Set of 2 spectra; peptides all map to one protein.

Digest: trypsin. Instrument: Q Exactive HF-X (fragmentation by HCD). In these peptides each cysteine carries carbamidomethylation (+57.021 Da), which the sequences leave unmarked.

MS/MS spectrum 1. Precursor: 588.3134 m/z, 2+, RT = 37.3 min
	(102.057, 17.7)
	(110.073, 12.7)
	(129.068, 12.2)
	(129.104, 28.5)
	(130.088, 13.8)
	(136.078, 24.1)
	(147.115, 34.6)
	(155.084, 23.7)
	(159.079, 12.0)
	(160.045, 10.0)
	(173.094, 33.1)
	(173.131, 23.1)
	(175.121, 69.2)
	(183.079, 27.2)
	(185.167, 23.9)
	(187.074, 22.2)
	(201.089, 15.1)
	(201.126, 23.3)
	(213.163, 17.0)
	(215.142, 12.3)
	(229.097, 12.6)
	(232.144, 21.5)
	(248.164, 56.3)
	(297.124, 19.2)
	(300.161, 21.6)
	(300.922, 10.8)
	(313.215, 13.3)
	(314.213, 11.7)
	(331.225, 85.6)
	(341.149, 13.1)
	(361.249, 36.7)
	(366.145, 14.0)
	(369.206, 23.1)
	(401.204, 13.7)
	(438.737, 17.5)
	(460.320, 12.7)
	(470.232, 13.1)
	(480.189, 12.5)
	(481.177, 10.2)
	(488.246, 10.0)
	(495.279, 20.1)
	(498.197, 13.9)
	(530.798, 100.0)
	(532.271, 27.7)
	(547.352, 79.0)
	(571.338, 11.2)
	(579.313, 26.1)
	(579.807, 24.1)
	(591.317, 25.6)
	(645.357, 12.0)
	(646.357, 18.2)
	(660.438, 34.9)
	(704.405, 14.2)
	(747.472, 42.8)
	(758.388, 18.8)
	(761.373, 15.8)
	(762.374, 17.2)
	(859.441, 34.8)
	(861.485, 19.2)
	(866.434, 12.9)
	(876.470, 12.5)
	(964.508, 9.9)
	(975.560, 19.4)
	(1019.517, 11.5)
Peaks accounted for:
| m/z | ion |
|---|---|
| 175.121 | y1 +R |
| 331.225 | y2 +R |
| 876.470 | y7 |
| 438.737 | y7++ |
| 495.279 | y8++ +I |
| 530.798 | y9++ +A |
| 187.074 | b2 +DA |
| 300.161 | b3 +I |
| 401.204 | b4 +T |
| 488.246 | b5 +S |
| 313.215 | y2-H2O |
| 758.388 | y6-NH3 |
| 859.441 | y7-NH3 |
| 470.232 | b5-H2O |
| 159.079 | a2 |
| 579.313 | p-H2O++ |
| 102.057 | Imm-E |
Candidate peptides:
- DAITSIEDRR (prob. 0.99)
Probably co-isolated: EANNSISVITK/2 at m/z 588.33, with y1 147.115, b2 201.089, y2 248.164, y3 361.249, y4 460.320, y5 547.352, y6 660.438, y7 747.472, y9 975.560

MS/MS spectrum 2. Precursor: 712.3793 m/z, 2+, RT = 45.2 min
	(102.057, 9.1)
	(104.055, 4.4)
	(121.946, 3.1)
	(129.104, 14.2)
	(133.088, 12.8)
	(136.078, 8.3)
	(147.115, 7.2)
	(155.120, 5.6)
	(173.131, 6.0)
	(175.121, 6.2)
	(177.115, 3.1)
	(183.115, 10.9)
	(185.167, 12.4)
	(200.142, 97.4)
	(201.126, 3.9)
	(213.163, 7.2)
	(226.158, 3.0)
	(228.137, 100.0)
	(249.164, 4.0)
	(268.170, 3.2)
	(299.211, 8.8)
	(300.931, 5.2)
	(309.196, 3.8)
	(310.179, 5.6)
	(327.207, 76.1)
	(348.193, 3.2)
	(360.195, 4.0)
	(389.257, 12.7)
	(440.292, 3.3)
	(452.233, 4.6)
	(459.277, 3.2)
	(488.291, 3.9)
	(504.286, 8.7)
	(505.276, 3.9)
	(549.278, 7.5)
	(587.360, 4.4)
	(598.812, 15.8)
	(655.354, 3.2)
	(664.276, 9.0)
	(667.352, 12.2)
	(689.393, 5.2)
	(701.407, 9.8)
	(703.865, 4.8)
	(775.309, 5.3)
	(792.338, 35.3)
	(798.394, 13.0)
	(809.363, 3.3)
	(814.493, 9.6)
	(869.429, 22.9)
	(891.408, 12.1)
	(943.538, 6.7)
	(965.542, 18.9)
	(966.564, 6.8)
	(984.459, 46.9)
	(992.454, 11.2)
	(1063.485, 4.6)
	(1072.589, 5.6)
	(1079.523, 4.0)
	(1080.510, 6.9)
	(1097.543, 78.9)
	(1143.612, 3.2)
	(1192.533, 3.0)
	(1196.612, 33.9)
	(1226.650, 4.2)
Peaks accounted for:
| m/z | ion |
|---|---|
| 147.115 | y1 +K |
| 389.257 | y3 +NK |
| 504.286 | y4 +D |
| 667.352 | y5 +Y |
| 798.394 | y6 +M |
| 869.429 | y7 +A |
| 984.459 | y8 +D |
| 1097.543 | y9 +L |
| 549.278 | y9++ |
| 1196.612 | y10 +V |
| 598.812 | y10++ |
| 655.354 | y11++ +L |
| 228.137 | b2 +NL |
| 327.207 | b3 +V |
| 440.292 | b4 +L |
| 129.104 | y1-H2O |
| 1079.523 | y9-H2O |
| 1080.510 | y9-NH3 |
| 309.196 | b3-H2O |
| 310.179 | b3-NH3 |
| 200.142 | a2 |
| 299.211 | a3 |
| 703.865 | p-NH3++ |
| 185.167 | int. LV-CO |
| 213.163 | int. LV |
| 104.055 | Imm-M |
| 136.078 | Imm-Y |
Candidate peptides:
- NLVLDAMYDNKK (prob. 0.99)

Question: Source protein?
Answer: PBP1A family penicillin-binding protein (RAK27_17680, A0AAW9JUG9, Carnobacterium maltaromaticum).

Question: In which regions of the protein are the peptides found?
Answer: DAITSIEDRR (109-118), NLVLDAMYDNKK (255-266).

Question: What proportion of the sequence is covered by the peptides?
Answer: 22 of 878 residues; coverage 3%.